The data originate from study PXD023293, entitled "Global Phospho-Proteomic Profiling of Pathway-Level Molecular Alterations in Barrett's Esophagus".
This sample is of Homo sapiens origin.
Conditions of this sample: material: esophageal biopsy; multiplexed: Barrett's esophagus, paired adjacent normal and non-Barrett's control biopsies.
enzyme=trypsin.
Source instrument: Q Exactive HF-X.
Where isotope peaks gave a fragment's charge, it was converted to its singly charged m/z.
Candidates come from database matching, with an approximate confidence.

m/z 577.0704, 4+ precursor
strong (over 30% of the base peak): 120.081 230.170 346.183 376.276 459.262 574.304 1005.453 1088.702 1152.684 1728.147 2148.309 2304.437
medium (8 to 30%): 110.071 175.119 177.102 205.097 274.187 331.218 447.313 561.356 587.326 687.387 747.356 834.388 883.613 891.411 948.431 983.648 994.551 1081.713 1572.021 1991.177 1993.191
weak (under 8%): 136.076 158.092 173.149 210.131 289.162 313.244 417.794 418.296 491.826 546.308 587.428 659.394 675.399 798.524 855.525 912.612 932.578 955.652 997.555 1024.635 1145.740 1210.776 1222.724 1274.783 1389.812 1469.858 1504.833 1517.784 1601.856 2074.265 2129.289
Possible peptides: {"(tmt)-TENLNDDEK(tmt)LNNAK(tmt)": "99%"}
PTMs: a TMT 6/10/11-plex tag on the N-terminus, a TMT 6/10/11-plex tag on K9 and a TMT 6/10/11-plex tag on K14
Formula: C89[13C]12H168N23[15N]3O34
Calculated mass: 2304.2530 Da
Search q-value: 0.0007
Protein: Plastin-2 (LCP1, P13796)
Protein's organism: Homo sapiens
Measured neutral mass: 2304.252 Da
Residues whose order the peaks leave open: E2-N3
Assigned peaks: 230.17: tag ion, 331.22: b1, 376.28: y1, 447.31: y2, 546.31: a3, 561.36: y3, 574.30: b3, 659.39: a4, 675.40: y4, 687.39: b4, 1145.74: y6, 1274.78: y7, 1389.81: y8, 1504.83: y9, 1517.78: b9, 1601.86: y10-NH3